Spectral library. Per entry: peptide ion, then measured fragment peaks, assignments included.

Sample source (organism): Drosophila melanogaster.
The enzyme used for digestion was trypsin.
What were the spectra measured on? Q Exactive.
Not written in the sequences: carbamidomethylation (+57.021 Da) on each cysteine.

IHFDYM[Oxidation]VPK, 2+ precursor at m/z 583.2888
* 110.071 / 62 Imm-H
* 120.081 / 11 Imm-F
* 129.102 / 27 y1-H2O+
* 130.086 / 7 y1-NH3+
* 136.076 / 33 Imm-Y
* 147.113 / 10 y1+
* 166.061 / 67
* 175.086 / 6
* 175.118 / 6
* 199.181 / 33
* 223.155 / 21 a2+
* 226.154 / 14 y2-H2O+
* 231.126 / 6
* 234.123 / 43
* 244.166 / 88 y2+
* 251.149 / 73 b2+
* 257.138 / 7 int. HF-CO
* 279.907 / 6
* 285.134 / 9 int. HF
* 333.874 / 7
* 351.233 / 7
* 359.179 / 8
* 398.217 / 8 b3+
* 412.482 / 7
* 439.162 / 8
* 460.225 / 14
* 495.250 / 10
* 527.250 / 20
* 572.306 / 14
* 636.311 / 10 y5-NH3+
* 653.328 / 11 y5+
* 654.538 / 11
* 717.334 / 9
* 851.419 / 13
* 852.430 / 34
* 915.426 / 16 y7+
* 916.425 / 36
* 1052.489 / 100 y8+
How sure: 0.99